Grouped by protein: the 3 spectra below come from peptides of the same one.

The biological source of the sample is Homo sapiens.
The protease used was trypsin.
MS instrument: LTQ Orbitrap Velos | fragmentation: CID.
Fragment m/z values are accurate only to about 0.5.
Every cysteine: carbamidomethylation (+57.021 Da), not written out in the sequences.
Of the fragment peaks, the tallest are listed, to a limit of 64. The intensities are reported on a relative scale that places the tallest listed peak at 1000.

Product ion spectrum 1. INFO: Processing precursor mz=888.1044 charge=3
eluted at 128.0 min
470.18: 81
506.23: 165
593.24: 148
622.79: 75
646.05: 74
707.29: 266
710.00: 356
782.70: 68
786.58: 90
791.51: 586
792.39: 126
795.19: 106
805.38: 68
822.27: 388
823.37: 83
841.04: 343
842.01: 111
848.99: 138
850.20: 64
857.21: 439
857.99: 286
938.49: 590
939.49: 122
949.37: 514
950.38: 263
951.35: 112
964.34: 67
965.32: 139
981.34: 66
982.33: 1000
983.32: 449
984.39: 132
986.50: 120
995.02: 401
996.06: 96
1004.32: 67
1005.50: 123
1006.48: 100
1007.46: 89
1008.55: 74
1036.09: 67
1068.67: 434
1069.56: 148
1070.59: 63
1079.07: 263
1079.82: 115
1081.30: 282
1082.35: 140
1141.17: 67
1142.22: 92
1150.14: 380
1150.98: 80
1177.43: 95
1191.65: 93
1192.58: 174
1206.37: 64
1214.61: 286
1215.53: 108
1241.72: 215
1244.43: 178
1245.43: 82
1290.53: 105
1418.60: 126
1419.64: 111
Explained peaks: 506.23: y(4) | 593.24: y(5) +S | 707.29: y(6) +N | 822.27: y(7) +D | 982.33: y(8) +C | 1081.30: y(9) +V | 1244.43: y(10) +Y | 622.79: y(10)^2+ | 857.21: y(14)^2+ | 938.49: y(15)^2+ +R[Label:13C(6)] | 995.02: y(16)^2+ +L | 1068.67: y(17)^2+ +F | 1150.14: y(18)^2+ +Y | 1214.61: y(19)^2+ +E | 949.37: b(7) | 1177.43: b(9) +PM | 1290.53: b(10) +L | 1418.60: b(11) +Q | 710.00: b(11)^2+ | 791.51: b(12)^2+ +Y | 841.04: b(13)^2+ +V | 1079.07: b(17)^2+ | 1241.72: b(20)^2+ +PEV | 805.38: y(7)-17 | 964.34: y(8)-18 | 965.32: y(8)-17 | 1141.17: y(18)-18^2+ | 823.37: y(7) 13C | 950.38: b(7) 13C | 983.32: y(8) 13C | 1082.35: y(9) 13C | 1245.43: y(10) 13C | 1419.64: b(11) 13C
Peptide: YAEYFLR[Label:13C(6)]PMLQYVCDNSPEVR[Label:13C(6)] (99%)

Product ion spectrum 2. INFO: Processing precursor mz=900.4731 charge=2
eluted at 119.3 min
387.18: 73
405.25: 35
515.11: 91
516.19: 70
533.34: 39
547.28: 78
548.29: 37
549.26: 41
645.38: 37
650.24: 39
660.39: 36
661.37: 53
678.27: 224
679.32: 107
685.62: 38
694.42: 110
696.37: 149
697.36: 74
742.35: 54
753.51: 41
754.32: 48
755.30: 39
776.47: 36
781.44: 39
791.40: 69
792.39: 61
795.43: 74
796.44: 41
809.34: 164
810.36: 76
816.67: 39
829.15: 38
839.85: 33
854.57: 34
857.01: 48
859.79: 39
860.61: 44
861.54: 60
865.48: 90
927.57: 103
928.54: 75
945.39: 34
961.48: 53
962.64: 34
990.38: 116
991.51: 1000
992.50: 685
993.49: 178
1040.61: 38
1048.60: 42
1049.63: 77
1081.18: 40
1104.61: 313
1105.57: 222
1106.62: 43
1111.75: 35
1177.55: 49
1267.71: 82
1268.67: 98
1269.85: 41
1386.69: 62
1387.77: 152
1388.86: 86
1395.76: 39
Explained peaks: 549.26: y(5) | 795.43: y(7) +VM[Oxidation] | 991.51: y(9) +PV | 1104.61: y(10) +L | 1267.71: y(11) +Y | 1395.76: y(12) +Q | 405.25: b(3) +EFQ | 533.34: b(4) +Q | 809.34: b(6) +YL | 387.18: b(3)-18 | 515.11: b(4)-18 | 678.27: b(5)-18 | 791.40: b(6)-18 | 1387.77: b(12)-18 | 781.44: a(6) | 696.37: y(6) or b(5) | 796.44: y(7) 13C | 810.36: b(6) 13C | 992.50: y(9) 13C | 1105.57: y(10) 13C | 1388.86: b(12)-18 13C
Peptide: EFQQYLPVVM[Oxidation]GPLMK[Label:2H(4)] (95%) / EFQQYLPVVMGPLM[Oxidation]K[Label:2H(4)] (5%)

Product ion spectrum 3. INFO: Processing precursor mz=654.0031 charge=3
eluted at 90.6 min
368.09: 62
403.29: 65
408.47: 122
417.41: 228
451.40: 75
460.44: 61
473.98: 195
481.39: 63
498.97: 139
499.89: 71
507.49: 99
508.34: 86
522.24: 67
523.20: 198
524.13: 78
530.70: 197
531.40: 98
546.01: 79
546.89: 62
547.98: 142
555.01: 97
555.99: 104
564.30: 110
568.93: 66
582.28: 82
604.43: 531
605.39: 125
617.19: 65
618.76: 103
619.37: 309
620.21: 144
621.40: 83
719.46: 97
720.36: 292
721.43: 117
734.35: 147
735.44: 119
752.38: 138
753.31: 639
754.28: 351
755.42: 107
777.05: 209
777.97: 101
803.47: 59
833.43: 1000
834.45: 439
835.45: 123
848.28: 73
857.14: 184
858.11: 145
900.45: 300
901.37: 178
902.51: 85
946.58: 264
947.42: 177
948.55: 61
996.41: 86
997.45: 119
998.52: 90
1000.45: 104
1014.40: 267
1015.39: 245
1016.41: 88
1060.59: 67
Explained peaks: 523.20: y(4) | 753.31: y(6) +TE | 900.45: y(7) +F | 1014.40: y(8) +N | 564.30: y(9)^2+ +I | 720.36: b(8) | 833.43: b(9) +L | 417.41: b(9)^2+ | 946.58: b(10) +I | 473.98: b(10)^2+ | 1060.59: b(11) +N | 530.70: b(11)^2+ | 604.43: b(12)^2+ +F | 719.46: b(14)^2+ +TE | 777.05: b(15)^2+ +D | 857.14: b(16)^2+ +C | 996.41: y(8)-18 | 524.13: y(4) 13C | 721.43: b(8) 13C | 754.28: y(6) 13C | 834.45: b(9) 13C | 901.37: y(7) 13C | 947.42: b(10) 13C
Peptide: VQAHAAAALINFTEDCPK[Label:2H(4)] (99%)

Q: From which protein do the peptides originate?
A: Importin-5 (IPO5, O00410).

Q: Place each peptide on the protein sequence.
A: VQAHAAAALINFTEDCPK (458-475), EFQQYLPVVMGPLMK (618-632), YAEYFLRPMLQYVCDNSPEVR (902-922).

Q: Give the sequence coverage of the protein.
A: 5% coverage, from 54 of 1097 residues.